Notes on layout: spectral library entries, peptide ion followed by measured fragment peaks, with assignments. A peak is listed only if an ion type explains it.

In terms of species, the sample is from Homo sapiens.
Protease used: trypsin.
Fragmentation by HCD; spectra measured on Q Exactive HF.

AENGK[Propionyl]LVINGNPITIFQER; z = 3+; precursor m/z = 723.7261
172.072 5 NG internal
173.093 5 a2
175.119 21 y1
183.150 26 PI-CO internal
185.165 7 LV-CO internal
187.145 5 IT-CO internal
201.088 7 b2
211.144 10 PI internal
213.160 9 LV internal
215.139 4 IT internal
228.134 8 IN internal
242.151 5 GK[Propionyl] internal
286.115 7 NGN internal
294.182 5 PIT-H2O internal
312.193 5 PIT internal
355.236 4 GK[Propionyl]L internal
356.191 14 NGK[Propionyl] internal
372.151 3 b4
432.220 6 y3
469.280 5 NGK[Propionyl]L internal
493.278 4 y8-H2O^2
502.287 15 y8^2
526.791 4 b10^2
539.247 5 b5-NH3
556.270 9 b5
579.288 35 y4
641.364 4 a6
652.338 9 b6-NH3
669.354 10 b6
692.372 24 y5
750.415 7 b7-H2O
751.402 9 b7-NH3
768.428 18 b7
793.420 100 y6
864.489 4 b8-NH3
881.505 9 b8
890.505 4 y15-H2O^2
906.508 21 y7
985.548 5 y8-H2O
986.529 4 y8-NH3
1003.563 73 y8
1117.615 4 y9
1148.623 3 b11-H2O
1149.585 7 b11-NH3
1166.609 7 b11
1174.621 5 y10
1288.661 4 y11
Confidence: 90%